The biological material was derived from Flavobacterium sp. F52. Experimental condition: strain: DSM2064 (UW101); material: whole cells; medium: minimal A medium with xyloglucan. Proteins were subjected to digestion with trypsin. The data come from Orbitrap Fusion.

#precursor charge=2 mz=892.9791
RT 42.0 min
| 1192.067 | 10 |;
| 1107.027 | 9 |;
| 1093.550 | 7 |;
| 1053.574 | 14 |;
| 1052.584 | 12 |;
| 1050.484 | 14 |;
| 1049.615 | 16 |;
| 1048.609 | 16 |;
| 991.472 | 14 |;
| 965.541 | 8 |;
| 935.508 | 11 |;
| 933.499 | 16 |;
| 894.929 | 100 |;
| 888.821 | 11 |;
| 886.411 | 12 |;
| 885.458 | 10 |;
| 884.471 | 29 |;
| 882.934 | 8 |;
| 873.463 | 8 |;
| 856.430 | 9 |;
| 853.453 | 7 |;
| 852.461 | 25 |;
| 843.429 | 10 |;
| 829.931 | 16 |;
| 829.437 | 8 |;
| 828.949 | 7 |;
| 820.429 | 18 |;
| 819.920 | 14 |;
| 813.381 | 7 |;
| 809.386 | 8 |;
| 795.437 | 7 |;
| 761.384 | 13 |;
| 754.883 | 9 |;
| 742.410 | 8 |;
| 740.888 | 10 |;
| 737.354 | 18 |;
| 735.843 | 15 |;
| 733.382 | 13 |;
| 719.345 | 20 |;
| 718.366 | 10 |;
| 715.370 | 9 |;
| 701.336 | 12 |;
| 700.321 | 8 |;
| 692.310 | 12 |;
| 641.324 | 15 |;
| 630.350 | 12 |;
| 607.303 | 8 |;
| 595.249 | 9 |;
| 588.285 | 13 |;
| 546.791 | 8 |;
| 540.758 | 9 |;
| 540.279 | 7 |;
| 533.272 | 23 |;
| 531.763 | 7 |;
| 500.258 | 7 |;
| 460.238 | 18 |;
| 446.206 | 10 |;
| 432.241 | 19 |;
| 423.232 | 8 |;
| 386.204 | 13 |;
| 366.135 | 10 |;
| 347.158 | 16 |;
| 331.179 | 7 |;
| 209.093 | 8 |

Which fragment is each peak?
mz,ion
386.204,b3
533.272,b4
715.370,b6-H2O
733.382,b6
754.883,b14-NH3^2+
795.437,y7
819.920,b15^2+
820.429,b7
828.949,y15^2+
852.461,y8
884.471,prec-NH3^2+
933.499,b8
965.541,y9
1052.584,y10

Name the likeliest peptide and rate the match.
KQEFSISLGGPFSFIK [secure]

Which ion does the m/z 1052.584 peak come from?
The peak at m/z 1052.584 is y10: the last 10 residues (SLGGPFSFIK), charge 1+.

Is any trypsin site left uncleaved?
The count is 1, after K1.

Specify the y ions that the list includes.
y7, y8, y9, y10 and y15.

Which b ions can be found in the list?
b3, b4, b6, b7, b8 and b15.